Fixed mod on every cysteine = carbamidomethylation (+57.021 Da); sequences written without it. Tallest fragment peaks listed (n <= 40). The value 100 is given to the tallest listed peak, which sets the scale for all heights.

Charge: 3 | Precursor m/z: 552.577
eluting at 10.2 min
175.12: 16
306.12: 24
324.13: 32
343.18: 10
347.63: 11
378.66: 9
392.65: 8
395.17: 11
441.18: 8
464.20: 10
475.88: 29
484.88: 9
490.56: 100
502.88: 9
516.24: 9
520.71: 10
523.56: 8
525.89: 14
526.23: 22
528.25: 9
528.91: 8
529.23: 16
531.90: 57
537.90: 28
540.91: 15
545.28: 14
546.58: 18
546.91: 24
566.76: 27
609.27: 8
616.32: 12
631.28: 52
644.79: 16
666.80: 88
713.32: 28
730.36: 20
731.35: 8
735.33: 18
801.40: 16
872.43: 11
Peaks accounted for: -
Peptide: not identified
Neutral mass: 1654.709 Da

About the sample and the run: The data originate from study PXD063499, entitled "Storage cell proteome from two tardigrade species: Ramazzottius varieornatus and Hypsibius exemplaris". Species listed for the study: Ramazzottius varieornatus and Hypsibius exemplaris. Experimental condition: material: storage cells; treatment: starved 48 h. Digestion protease: trypsin. Spectra from Orbitrap Exploris 480, fragmentation method HCD.